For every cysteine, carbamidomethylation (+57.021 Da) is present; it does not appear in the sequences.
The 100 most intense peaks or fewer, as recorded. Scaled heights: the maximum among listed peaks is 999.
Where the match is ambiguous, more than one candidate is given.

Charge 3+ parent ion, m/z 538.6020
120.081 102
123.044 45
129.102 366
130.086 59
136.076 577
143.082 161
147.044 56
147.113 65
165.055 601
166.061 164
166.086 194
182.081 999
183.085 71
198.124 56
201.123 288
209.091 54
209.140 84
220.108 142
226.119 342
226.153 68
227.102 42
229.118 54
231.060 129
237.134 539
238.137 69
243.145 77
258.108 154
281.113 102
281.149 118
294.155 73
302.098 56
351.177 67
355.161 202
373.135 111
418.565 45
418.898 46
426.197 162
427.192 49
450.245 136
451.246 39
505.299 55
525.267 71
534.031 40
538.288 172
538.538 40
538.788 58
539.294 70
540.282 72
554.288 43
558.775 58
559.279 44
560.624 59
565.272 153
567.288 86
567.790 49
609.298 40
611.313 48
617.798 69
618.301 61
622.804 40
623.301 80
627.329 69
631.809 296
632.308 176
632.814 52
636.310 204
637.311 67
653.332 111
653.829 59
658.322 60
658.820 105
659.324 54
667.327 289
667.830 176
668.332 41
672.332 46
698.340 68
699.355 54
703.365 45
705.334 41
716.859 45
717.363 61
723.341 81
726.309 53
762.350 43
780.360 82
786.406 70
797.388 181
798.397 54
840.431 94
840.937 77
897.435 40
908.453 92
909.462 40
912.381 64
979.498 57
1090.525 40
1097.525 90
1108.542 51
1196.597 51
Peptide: VHGGVDASGKPQEAVY
Assignment confidence: 99%
Formula: C70H108N20O24 | Calculated monoisotopic mass: 1612.7845 Da | Precursor error: -0.2 ppm | Observed mass: 1612.784 Da | Order not fixed by the main ion series: V1-H2, P11-Q12
Peaks accounted for: Y immonium at 136.076 | y1 at 182.081 | y1 iso1 at 183.085 | internal PQ-CO at 198.124 | a2 at 209.140 | internal PQ at 226.119 | internal KP at 226.153 | b2 at 237.134 | b2 iso1 at 238.137 | internal QE at 258.108 | y2 at 281.149 | b3 at 294.155 | b4 at 351.177 | internal PQE at 355.161 | internal PQEA at 426.197 | b5 at 450.245 | b5 iso1 at 451.246 | y10++ at 525.267 | b12-NH3++ at 558.775 | b12-NH3++ iso1 at 559.279 | b6 at 565.272 | b12++ at 567.288 | b12++ iso1 at 567.790 | b13-H2O++ at 622.804 | b13-NH3++ at 623.301 | b13++ at 631.809 | b13++ iso1 at 632.308 | b13++ iso2 at 632.814 | b7 at 636.310 | b7 iso1 at 637.311 | b14-H2O++ at 658.322 | b14-NH3++ at 658.820 | b14-NH3++ iso1 at 659.324 | b14++ at 667.327 | b14++ iso1 at 667.830 | b14++ iso2 at 668.332 | b8-H2O at 705.334 | b15++ at 716.859 | b15++ iso1 at 717.363 | b8 at 723.341 | b9-H2O at 762.350 | b9 at 780.360 | b10 at 908.453 | b10 iso1 at 909.462

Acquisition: Material from Homo sapiens was analysed. Sample details: strain: HEK 293T; extract: chymotrypsin digest. Digestion: chymotrypsin. Instrument: Q Exactive (fragmentation by HCD).